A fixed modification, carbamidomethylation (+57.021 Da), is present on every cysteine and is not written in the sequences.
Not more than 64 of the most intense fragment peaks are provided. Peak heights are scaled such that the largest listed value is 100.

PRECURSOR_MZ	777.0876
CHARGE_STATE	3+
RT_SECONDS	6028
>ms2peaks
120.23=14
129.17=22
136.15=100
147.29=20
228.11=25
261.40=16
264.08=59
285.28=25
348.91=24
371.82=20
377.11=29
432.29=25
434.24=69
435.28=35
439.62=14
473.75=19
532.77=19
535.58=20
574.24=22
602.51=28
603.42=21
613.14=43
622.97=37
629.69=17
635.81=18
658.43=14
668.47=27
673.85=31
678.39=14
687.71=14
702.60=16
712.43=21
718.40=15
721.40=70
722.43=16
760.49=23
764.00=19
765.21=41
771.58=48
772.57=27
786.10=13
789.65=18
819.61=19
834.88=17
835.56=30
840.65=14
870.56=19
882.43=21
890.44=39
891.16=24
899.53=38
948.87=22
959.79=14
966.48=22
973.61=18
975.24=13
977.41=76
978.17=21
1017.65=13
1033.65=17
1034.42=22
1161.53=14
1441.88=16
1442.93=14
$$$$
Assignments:
y1 +K	147.29
y4 +GLD	432.29
y6 +GL	602.51
y14	1441.88
y14++	721.40
y16++ +VQ	834.88
y18++ +VQ	948.87
y19++ +G	977.41
y20++ +L	1033.65
b2 +[+43.0058]-GY	264.08
b3 +L	377.11
b4 +G	434.24
b7 +VQV	760.49
b20++	1034.42
y1-H2O	129.17
y14-H2O++	712.43
b8-H2O	870.56
immonium Y	136.15
y14 isotope	1442.93
Assignment: [+43.0058]-GYLGVQVQPVTKDIADGLGLDK [0.90]
Mods: carbamylation on the N-terminus
Elemental formula: C103H169N27O34
Calculated monoisotopic mass: 2328.2325 Da
Mass error: +3.6 ppm
Share of listed intensity explained: 40%

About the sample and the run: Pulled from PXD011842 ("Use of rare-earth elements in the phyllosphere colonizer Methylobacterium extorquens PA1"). Source species: Methylorubrum extorquens PA1. Experimental condition: strain: PA1; material: bacterial cells. Digestion: trypsin. Measured on Orbitrap Fusion (HCD). Fragment masses are of low resolution, good to about 0.5 m/z.